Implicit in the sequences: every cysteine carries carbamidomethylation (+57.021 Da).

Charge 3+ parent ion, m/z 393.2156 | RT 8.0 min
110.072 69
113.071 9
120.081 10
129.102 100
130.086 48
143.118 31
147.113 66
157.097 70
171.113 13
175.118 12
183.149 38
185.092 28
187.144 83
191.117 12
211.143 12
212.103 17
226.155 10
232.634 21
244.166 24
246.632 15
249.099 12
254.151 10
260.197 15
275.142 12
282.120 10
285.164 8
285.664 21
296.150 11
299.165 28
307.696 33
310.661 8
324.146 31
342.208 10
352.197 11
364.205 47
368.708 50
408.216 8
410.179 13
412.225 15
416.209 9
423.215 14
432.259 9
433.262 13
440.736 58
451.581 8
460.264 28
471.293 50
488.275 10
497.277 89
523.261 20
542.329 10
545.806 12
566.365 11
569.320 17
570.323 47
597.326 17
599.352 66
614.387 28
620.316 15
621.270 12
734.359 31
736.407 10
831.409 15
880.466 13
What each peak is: 147.113 is y1 | 260.197 is y2 | 471.293 is y4 | 542.329 is y5 | 599.352 is y6 | 736.407 is y7 | 368.708 is y7²⁺ | 412.225 is y8²⁺ | 880.466 is y9 | 440.736 is y9²⁺ | 497.277 is y10²⁺ | 545.806 is y11²⁺ | 364.205 is y11³⁺ | 185.092 is b2 | 129.102 is y1-H2O | 130.086 is y1-NH3 | 488.275 is y10-H2O²⁺ | 157.097 is a2 | 143.118 is internal LG-CO | 171.113 is internal LG | 183.149 is internal PL-CO | 211.143 is internal PL | 212.103 is internal PN | 282.120 is internal GSH | 110.072 is imm. H
Best candidate: SPLGSHGAPNLK
ID confidence: 99%
Alternatives: none in contention
Modifications: none | Chemical formula: C51H84N16O16 | Mass error: -0.1 ppm | Backbone bonds with an ion: 10 of 11 | Source protein: D-arabinose dehydrogenase [NAD(P)+] heavy chain (ARA1, P38115) | Position in protein: 241-252 | Taxon: Saccharomyces cerevisiae | Cleavage: one end was not made by the enzyme | Residues whose order the peaks leave open: P9-N10

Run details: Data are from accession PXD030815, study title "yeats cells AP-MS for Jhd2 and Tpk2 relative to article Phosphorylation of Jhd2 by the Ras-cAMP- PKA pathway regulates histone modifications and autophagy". Sample: Saccharomyces cerevisiae. The sample: material: affinity-purified protein complexes from cell lysate; medium: YPD rich medium; time: grown to OD600 1.0; extract: anti-FLAG or IgG bead affinity purification, on-bead trypsin digest. For digestion, trypsin was used. Recorded with HCD fragmentation (instrument: Q Exactive HF).